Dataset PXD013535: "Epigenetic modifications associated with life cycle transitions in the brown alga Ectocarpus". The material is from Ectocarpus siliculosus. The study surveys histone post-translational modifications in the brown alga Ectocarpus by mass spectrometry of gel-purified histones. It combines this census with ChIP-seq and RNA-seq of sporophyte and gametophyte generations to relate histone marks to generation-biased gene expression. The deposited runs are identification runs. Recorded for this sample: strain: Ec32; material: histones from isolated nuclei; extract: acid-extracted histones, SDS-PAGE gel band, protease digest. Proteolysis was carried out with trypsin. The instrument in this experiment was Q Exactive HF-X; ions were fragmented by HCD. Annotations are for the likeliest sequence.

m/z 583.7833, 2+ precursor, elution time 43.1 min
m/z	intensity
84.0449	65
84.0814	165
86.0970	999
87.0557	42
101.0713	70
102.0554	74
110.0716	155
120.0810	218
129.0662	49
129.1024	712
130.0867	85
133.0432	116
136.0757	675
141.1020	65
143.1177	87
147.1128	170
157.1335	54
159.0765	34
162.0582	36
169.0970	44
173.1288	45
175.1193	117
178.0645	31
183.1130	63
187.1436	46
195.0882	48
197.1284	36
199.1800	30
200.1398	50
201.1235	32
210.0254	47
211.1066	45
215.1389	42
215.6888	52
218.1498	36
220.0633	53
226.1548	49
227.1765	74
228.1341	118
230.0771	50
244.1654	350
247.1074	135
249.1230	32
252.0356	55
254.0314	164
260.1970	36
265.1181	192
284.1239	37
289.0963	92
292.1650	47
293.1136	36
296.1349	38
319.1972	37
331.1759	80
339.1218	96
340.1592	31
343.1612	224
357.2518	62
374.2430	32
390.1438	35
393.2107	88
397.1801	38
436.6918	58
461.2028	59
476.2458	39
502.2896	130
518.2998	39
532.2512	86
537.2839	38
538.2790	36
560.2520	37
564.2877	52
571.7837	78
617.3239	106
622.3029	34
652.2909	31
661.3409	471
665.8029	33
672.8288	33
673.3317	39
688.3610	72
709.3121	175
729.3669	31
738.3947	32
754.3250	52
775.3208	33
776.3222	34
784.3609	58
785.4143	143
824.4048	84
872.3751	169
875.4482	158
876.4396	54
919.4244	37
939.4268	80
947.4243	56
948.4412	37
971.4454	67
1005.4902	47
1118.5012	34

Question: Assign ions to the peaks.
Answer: 84.0449 = imm(Q-NH3), 86.0970 = imm(L/I), 87.0557 = imm(N), 101.0713 = imm(Q), 120.0810 = imm(F), 136.0757 = imm(Y), 175.1193 = y1, 200.1398 = a2, 211.1066 = b2-NH3, 228.1341 = b2, 331.1759 = y6++, 343.1612 = b3, 564.2877 = y5, 661.3409 = y6, 824.4048 = y7, 939.4268 = y8

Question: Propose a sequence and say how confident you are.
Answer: LNDYPGFQGR
Confidence: 99%

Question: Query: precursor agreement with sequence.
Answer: The deviation from the calculated m/z of 583.7831 is +0.4 ppm.

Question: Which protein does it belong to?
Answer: NADP-dependent oxidoreductase domain-containing protein (Esi_0036_0008, D8LL89), residues 256 to 265.

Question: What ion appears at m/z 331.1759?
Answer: m/z 331.1759, ion y6++, the last 6 residues (PGFQGR), charge 2+.